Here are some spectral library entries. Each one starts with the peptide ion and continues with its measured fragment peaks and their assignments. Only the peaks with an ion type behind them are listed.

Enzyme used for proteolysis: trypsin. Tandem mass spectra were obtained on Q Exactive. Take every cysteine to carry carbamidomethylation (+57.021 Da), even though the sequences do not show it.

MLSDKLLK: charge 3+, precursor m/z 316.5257
104.053  61 <imm. M>; 129.103  100 <y(1)-H2O>; 130.086  41 <y(1)-NH3>; 147.113  43 <y(1)>
217.137  29 <a(2)>; 242.678  2 <y(4)-NH3^2>; 260.197  26 <y(2)>; 313.151  7 <SDK-H2O internal>
331.161  10 <SDK internal>; 352.220  6 <y(6)^2>; 355.273  2 <y(3)-H2O>; 357.212  6 <DKL internal>
373.281  15 <y(3)>; 444.246  34 <LSDK internal>; 483.363  6 <y(4)-H2O>; 501.375  10 <y(4)>
616.408  3 <y(5)>; 703.436  25 <y(6)>
Probability correct: 99%